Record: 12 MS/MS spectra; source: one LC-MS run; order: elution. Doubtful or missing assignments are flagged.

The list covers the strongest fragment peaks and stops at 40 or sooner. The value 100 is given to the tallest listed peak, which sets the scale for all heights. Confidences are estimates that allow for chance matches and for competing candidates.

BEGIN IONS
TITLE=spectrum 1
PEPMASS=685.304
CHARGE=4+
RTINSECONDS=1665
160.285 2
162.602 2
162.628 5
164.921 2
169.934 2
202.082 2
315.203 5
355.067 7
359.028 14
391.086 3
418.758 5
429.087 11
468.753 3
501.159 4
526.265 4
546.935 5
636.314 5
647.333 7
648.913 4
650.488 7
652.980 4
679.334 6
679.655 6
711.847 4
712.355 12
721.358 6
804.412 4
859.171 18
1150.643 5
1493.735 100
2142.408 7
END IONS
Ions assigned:
315.203: y3 +PAK
468.753: y8++
526.265: y9++ +D
647.333: y11++ +LE
711.847: y12++ +E
1493.735: y13 +A
202.082: b2 +SN
Top hit: SNDNENDNDNIAELEDHNQNKPAK, 90%
Mods: none
Formula: C108H168N36O48
Backbone bonds with an ion: 7 of 23
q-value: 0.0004
Neutral mass: 2737.187 Da

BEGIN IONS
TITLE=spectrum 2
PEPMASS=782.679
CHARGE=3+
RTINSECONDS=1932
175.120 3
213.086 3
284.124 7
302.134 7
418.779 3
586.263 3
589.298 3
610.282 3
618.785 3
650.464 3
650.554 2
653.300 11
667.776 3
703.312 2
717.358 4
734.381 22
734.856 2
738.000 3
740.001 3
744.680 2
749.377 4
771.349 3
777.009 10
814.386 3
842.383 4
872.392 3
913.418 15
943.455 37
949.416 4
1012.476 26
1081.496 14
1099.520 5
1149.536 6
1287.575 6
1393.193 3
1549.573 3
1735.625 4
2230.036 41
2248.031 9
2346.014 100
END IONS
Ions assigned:
175.120: y1 +R
589.298: y5
717.358: y6 +Q
943.455: y8 +PE
667.776: y11++ +HSS[Phospho]
949.416: y16++
302.134: b3 +[Acetyl]-STA
586.263: b5 +FH
842.383: b7 +QQ
913.418: b8 +A
1012.476: b9 +V
1149.536: b10 +H
618.785: b11++ +S
1099.520: y10-H3PO4
872.392: y15-NH3++
213.086: b2-H2O
284.124: b3-H2O
610.282: b11-NH3++
653.300: b12-H3PO4++
814.386: a7
777.009: precursor-NH3+++
2346.014: precursor
Top hit: [Acetyl]-STAFHQQAVHSS[Phospho]PEQQTGQR, 75%; else [Acetyl]-STAFHQQAVHS[Phospho]SPEQQTGQR, 20%
Too few site-determining ions to place the modification firmly.
Neutral mass: 2345.015 Da

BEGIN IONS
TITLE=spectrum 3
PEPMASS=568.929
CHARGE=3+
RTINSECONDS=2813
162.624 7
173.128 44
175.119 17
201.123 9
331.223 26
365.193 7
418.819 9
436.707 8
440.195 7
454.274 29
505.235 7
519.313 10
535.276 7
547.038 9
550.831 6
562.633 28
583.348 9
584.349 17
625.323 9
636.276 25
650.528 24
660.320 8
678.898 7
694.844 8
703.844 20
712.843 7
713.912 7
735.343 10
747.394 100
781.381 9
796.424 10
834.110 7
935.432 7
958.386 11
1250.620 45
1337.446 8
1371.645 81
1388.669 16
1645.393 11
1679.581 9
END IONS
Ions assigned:
175.119: y1 +R
331.223: y2 +R
747.394: y6
1250.620: y10
201.123: b2 +SL
958.386: b8
365.193: y6-H2O++
660.320: y11-H3PO4++
703.844: y12-H3PO4++
173.128: a2
Top hit: SLSS[Phospho]PKYDFPGDRR, 85%
Mods: phosphorylation on S4
Formula: C71H110N21O26P
Backbone bonds with an ion: 5 of 13
Neutral mass: 1703.765 Da

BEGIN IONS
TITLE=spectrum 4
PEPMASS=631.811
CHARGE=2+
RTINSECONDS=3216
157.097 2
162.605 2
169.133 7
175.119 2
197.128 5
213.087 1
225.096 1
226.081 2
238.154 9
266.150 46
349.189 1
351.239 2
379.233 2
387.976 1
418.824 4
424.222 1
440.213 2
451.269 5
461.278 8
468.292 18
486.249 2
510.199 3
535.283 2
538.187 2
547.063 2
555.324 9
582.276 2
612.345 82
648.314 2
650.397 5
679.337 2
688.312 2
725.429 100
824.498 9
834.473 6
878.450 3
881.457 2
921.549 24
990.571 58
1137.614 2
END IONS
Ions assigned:
175.119: y1 +R
468.292: y4 +PPV
555.324: y5 +S
612.345: y6 +G
725.429: y7 +I
824.498: y8 +V
921.549: y9 +P
461.278: y9++
538.187: b5
451.269: y4-NH3
990.571: y10-H3PO4
440.213: b5-H3PO4
510.199: a5
169.133: int. PV-CO
197.128: int. PV
Top hit: SSS[Phospho]PVIGSPPVR, 80%; else S[Phospho]SSPVIGSPPVR, 10%; else SS[Phospho]SPVIGSPPVR, 10%
Too few site-determining ions to place the modification firmly.
Neutral mass: 1261.607 Da

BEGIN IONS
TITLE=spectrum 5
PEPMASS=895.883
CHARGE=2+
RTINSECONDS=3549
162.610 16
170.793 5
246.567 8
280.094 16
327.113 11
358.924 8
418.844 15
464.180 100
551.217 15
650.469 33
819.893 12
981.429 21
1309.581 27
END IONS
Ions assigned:
280.094: y2 +C[Carbamidomethyl]T
464.180: y4 +PS
551.217: y5 +S
981.429: b8
1309.581: b12-H2O
Top hit: RLSQSS[Phospho]LESATSPSC[Carbamidomethyl]T, 25%; else RLSQS[Phospho]SLESATSPSC[Carbamidomethyl]T, 25%; else RLS[Phospho]QSSLESATSPSC[Carbamidomethyl]T, 25%; else RLSQSSLES[Phospho]ATSPSC[Carbamidomethyl]T, 10%
Too few site-determining ions to place the modification firmly.
Neutral mass: 1789.751 Da

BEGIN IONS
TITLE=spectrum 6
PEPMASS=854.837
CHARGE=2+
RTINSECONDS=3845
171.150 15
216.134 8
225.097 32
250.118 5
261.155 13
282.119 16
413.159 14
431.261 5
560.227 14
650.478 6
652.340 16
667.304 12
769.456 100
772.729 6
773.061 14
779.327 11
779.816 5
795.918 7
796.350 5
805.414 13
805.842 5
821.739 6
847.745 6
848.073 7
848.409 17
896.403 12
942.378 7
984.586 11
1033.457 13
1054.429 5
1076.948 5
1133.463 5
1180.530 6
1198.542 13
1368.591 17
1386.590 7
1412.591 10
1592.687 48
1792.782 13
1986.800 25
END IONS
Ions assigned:
261.155: y2 +NK
667.304: y6
796.350: y7 +E
225.097: b2 +SH
282.119: b3 +G
413.159: b4 +M
560.227: b5 +F
1198.542: y11-H3PO4
1386.590: y13-H3PO4
805.842: precursor-H3PO4++
Top hit: SHGMFS[Phospho]SVEGAYDNK, 50%; else SHGMFSS[Phospho]VEGAYDNK, 50%
Too few site-determining ions to place the modification firmly.
Neutral mass: 1707.659 Da

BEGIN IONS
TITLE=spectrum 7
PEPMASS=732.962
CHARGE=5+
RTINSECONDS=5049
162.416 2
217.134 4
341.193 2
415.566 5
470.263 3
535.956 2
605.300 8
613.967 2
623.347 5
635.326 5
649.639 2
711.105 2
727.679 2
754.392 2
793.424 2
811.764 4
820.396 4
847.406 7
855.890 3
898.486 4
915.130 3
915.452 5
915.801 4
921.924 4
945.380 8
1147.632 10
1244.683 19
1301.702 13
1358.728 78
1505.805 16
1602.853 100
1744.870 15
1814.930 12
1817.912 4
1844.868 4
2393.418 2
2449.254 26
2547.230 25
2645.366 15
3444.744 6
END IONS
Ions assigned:
1147.632: y10
1244.683: y11 +P
415.566: y11+++
1301.702: y12 +G
1358.728: y13 +G
1505.805: y14 +F
1602.853: y15 +P
1814.930: y17 +PD
2547.230: y24
915.130: y26+++ +PV
3444.744: y35
635.326: b8
820.396: b11 +AGG
793.424: y15-NH3++
2449.254: y24-H3PO4
2645.366: y26-H3PO4
341.193: int. PSR
Top hit: GSAPGPPAAGGPPVPS[Phospho]RPGASPDPFGGPPPQVPSRPNR picked at isotope +1, 50%; else TAPGPPTAGAPPVPSRPGAS[Phospho]PDPFGGPPPQVPSRPNR, 25%; else TAPGPPTAGAPPVPS[Phospho]RPGASPDPFGGPPPQVPSRPNR, 10%
Neutral mass: 3659.774 Da (M+1 peak)

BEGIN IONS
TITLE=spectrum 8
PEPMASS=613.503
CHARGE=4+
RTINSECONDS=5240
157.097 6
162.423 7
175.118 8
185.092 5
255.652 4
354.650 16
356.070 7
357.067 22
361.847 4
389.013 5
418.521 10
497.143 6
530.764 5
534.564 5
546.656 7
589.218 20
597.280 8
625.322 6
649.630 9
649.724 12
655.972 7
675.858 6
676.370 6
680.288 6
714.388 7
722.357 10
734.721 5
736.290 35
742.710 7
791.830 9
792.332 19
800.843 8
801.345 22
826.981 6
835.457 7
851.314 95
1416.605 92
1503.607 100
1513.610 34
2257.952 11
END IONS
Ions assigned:
175.118: y1 +R
597.280: y5
680.288: y12++
1416.605: y13 +G
1503.607: y14 +S
800.843: y15++ +P
589.218: b5
736.290: b6 +F
851.314: b7 +D
791.830: y15-H2O++
792.332: y15-NH3++
157.097: int. PS-CO
185.092: int. PS
Top hit: DSRDDFDPSGGGFRDDDFMSGR, 90%
Mods: none
Formula: C100H143N31O40S
Backbone bonds with an ion: 8 of 21
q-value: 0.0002
Neutral mass: 2449.983 Da

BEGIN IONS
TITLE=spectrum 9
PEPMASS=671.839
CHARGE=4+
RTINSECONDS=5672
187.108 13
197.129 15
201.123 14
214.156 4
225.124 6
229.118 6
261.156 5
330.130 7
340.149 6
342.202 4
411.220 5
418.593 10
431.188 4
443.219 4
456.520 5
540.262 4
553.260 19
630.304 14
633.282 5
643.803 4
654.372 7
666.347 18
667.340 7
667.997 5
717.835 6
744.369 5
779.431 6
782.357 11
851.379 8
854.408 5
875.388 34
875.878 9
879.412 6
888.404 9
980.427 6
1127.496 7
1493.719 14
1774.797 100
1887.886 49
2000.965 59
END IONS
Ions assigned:
261.156: y2 +NK
633.282: y5 +ENE
851.379: y7 +AF
980.427: y8 +E
1127.496: y9 +F
1493.719: y12 +THK
1774.797: y15 +SGH
1887.886: y16 +I
2000.965: y17 +L
779.431: b14++
879.412: y15-NH3++
225.124: b2-NH3
340.149: b3-NH3
553.260: b5-H2O
666.347: b6-H2O
214.156: a2
667.340: precursor-H2O++++
201.123: int. IS
229.118: int. LD
330.130: int. DVD
342.202: int. DIL
Top hit: QLDVDILISGHTHKFEAFENENK, 90%
Mods: none
Formula: C119H182N32O39
Backbone bonds with an ion: 9 of 22
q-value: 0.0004
Neutral mass: 2683.327 Da

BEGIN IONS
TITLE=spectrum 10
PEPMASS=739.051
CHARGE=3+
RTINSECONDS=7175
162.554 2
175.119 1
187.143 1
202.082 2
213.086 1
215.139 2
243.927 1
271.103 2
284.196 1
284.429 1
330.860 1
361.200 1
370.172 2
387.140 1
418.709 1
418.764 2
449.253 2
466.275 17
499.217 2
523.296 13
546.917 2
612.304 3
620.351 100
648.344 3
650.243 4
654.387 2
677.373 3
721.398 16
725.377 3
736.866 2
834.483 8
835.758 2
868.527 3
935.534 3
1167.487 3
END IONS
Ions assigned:
175.119: y1 +R
466.275: y4 +PPP
523.296: y5 +G
620.351: y6 +P
721.398: y7 +T
361.200: y7++
834.483: y8 +L
935.534: y9 +T
202.082: b2 +SN
449.253: y4-NH3
271.103: b3-H3PO4
370.172: b4-H3PO4
499.217: b5-H3PO4
612.304: b6-H3PO4
725.377: b7-H3PO4
187.143: int. LT-CO
215.139: int. LT
Top hit: SNS[Phospho]VEIIKESLTLTPGPPPR, 80%; else SNSVEIIKES[Phospho]LTLTPGPPPR, 10%; else S[Phospho]NSVEIIKESLTLTPGPPPR, 5%
Too few site-determining ions to place the modification firmly.
Neutral mass: 2214.131 Da

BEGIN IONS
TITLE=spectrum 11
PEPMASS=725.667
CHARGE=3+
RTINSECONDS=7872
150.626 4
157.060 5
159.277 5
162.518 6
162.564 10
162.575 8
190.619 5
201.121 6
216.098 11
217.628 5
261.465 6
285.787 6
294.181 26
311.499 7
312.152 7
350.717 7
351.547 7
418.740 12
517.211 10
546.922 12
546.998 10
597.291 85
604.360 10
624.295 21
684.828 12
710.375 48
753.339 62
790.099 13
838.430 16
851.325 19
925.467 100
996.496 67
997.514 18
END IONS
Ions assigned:
294.181: y2 +FK
597.291: y5 +SSE
710.375: y6 +L
838.430: y7 +Q
925.467: y8 +S
996.496: y9 +A
851.325: b8
624.295: b7-H3PO4
753.339: b8-H3PO4
216.098: int. SQ
Top hit: SAAS[Phospho]PDLELSQASQLSSEFK, 65%; else S[Phospho]AASPDLELSQASQLSSEFK, 20%
Too few site-determining ions to place the modification firmly.
Neutral mass: 2173.979 Da

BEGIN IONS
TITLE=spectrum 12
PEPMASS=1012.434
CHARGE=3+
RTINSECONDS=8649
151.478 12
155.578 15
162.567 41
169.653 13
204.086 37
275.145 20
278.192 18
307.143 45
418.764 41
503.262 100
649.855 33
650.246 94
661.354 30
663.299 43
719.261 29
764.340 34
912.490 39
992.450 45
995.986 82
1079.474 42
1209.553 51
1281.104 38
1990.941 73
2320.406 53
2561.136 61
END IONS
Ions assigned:
307.143: y2 +C[Carbamidomethyl]K
503.262: y4 +PV
663.299: y5 +C[Carbamidomethyl]
764.340: y6 +T
992.450: y8 +DL
1079.474: y9 +S
1990.941: y17
995.986: y17++
719.261: b6-H3PO4
Top hit: [Acetyl]-AEYS[Phospho]DEDITDRPSLLESDLTC[Carbamidomethyl]PVC[Carbamidomethyl]K, 85%
Mods: acetylation on the N-terminus, phosphorylation on S4, carbamidomethylation on C21 and carbamidomethylation on C24
Formula: C123H196N31O52PS2
Backbone bonds with an ion: 7 of 24
Neutral mass: 3034.280 Da

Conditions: Material from Carassius carassius was analysed. Experimental condition: material: brain; extract: phosphopeptides (TiO2 enrichment). Protein digestion was performed with trypsin. Source instrument: Q Exactive.